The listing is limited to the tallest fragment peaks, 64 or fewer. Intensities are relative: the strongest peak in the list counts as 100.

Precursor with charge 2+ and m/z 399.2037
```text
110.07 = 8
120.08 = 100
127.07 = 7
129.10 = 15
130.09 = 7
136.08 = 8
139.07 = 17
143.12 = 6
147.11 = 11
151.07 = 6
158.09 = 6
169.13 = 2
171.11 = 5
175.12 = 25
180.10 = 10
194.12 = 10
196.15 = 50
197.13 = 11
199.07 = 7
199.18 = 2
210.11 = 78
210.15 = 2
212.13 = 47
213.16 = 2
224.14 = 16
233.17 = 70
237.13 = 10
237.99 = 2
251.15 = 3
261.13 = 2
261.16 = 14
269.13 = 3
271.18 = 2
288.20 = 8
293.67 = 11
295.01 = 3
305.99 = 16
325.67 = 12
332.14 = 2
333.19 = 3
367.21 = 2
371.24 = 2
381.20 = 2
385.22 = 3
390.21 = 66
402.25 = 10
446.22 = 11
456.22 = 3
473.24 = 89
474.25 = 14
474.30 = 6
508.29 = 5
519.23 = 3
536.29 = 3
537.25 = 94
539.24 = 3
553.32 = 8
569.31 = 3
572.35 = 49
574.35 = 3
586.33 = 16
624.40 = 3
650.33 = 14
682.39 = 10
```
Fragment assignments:
| m/z | ion |
|---|---|
| 175.12 | y1 +R |
| 333.19 | y3 +SA |
| 390.21 | y4 +G |
| 537.25 | y5 +M[Oxidation] |
| 269.13 | y5 2+ |
| 650.33 | y6 +L |
| 325.67 | y6 2+ |
| 261.16 | b2 +FL |
| 158.09 | y1-NH3 |
| 519.23 | y5-H2O |
| 237.13 | y5-CH4SO 2+ |
| 586.33 | y6-CH4SO |
| 293.67 | y6-CH4SO 2+ |
| 233.17 | a2 |
| 367.21 | precursor-CH4SO 2+ |
| 120.08 | Imm-F |
Call: FLM[Oxidation]GSAR - 99%
Formula: C34H56N10O10S; Matched intensity: 43%; Bond coverage: 5 of 6; Protein's organism: Homo sapiens; Precursor neutral mass: 796.393 Da

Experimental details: Biological source: Homo sapiens. The proteins underwent trypsin digestion. Ion dissociation was performed by HCD.